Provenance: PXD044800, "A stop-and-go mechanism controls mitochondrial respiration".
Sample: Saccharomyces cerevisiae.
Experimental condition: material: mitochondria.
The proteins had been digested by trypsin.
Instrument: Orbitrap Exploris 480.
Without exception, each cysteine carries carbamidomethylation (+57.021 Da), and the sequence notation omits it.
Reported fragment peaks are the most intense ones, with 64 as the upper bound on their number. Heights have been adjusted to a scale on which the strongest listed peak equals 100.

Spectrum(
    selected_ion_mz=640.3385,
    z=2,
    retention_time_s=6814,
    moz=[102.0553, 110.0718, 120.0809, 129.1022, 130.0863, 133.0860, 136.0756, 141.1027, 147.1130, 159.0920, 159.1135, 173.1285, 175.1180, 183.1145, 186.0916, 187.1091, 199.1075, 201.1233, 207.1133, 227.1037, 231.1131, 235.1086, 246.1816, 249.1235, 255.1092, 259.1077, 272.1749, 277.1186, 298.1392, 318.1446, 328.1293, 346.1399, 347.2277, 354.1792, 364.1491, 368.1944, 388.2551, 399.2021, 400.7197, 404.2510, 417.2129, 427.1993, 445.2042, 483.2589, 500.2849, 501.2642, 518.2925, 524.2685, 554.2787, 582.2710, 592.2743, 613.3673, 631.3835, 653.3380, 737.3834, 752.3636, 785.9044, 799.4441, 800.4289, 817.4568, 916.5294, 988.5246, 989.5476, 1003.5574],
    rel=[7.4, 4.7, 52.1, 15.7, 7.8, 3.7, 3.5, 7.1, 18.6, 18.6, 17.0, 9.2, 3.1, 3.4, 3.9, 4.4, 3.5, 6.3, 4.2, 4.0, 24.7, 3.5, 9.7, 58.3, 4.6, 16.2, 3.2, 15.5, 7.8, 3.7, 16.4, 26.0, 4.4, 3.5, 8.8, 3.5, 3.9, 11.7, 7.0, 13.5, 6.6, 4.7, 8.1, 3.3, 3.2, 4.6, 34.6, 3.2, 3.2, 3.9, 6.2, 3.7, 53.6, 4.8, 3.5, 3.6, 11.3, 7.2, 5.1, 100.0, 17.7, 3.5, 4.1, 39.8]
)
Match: EFSVWLNGTVK (0.99)
Modified residues: none
Elemental formula: C60H90N14O17
Cleavages seen: 9 of 10
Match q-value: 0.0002
Protein's organism: Saccharomyces cerevisiae
Neutral mass: 1278.662 Da
Order taken from the database: E1-F2
Fragment matches:
ion	m/z
y(1) +K	147.1130
y(2) +V	246.1816
y(3) +T	347.2277
y(4) +G	404.2510
y(5) +N	518.2925
y(6) +L	631.3835
y(7) +W	817.4568
y(8) +V	916.5294
y(9) +S	1003.5574
b(2) +EF	277.1186
b(3) +S	364.1491
y(1)-H2O	129.1022
y(1)-NH3	130.0863
y(5)-H2O	500.2849
y(5)-NH3	501.2642
y(6)-H2O	613.3673
y(7)-H2O	799.4441
y(7)-NH3	800.4289
y(7)-NH3++	400.7197
b(2)-H2O	259.1077
b(3)-H2O	346.1399
b(4)-H2O	445.2042
a(1)	102.0553
a(2)	249.1235
int(SV-CO)	159.1135
int(TV-CO)	173.1285
int(TV-H2O)	183.1145
int(SV)	187.1091
int(TV)	201.1233
int(FS-CO)	207.1133
int(FS)	235.1086
imm. F	120.0809
imm. W	159.0920